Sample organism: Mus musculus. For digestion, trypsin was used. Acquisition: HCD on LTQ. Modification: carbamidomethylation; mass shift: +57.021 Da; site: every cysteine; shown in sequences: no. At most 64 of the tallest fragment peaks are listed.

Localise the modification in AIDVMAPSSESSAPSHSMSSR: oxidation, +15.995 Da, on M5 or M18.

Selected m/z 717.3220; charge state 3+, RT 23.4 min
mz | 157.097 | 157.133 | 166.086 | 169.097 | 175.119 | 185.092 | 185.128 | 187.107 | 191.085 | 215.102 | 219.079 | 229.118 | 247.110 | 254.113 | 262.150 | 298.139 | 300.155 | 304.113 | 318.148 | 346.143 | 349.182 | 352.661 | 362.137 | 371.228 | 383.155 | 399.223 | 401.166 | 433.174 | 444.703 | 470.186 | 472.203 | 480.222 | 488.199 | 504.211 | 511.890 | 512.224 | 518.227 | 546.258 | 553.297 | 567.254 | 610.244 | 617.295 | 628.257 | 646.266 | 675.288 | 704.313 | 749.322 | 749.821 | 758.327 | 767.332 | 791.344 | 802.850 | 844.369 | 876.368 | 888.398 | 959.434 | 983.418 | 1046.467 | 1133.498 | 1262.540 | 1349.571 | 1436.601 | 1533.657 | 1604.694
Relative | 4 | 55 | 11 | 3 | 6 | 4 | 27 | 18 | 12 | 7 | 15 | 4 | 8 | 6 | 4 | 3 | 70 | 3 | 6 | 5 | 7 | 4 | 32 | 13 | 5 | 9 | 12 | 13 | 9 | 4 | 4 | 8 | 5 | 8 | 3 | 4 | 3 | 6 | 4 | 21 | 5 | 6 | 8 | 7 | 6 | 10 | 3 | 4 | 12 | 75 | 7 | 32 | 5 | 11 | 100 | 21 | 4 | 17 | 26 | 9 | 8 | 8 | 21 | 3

A fit to y15++ at 767.332, y16++ at 802.850 and y11+ at 1133.498 is obtained with M5 and not with M18. The peptide is AIDVM(ox)APSSESSAPSHSMSSR; the site is M5.

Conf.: 99%
Annotated peaks:
175.119 y1+
262.150 y2+
349.182 y3+
480.222 y4+
567.254 y5+
704.313 y6+
352.661 y6++
791.344 y7+
444.703 y8++
959.434 y9+
1046.467 y10+
1133.498 y11+
1349.571 y13+
675.288 y13++
1436.601 y14+
1533.657 y15+
767.332 y15++
1604.694 y16+
802.850 y16++
876.368 y17++
983.418 y19++
185.128 b2+
300.155 b3+
399.223 b4+
546.258 b5+
617.295 b6+
758.327 y15-H2O++
844.369 y17-CH4SO++
553.297 b6-CH4SO+
157.133 a2+
371.228 a4+
157.097 int. PS-CO
169.097 int. AP
185.092 int. PS
187.107 int. DV-CO
191.085 int. M(ox)A-CO
215.102 int. DV
219.079 int. M(ox)A
229.118 int. ID
247.110 int. VM(ox)
304.113 int. SSE
318.148 int. VM(ox)A
362.137 int. DVM(ox)
401.166 int. PSSE
433.174 int. DVM(ox)A
488.199 int. PSSES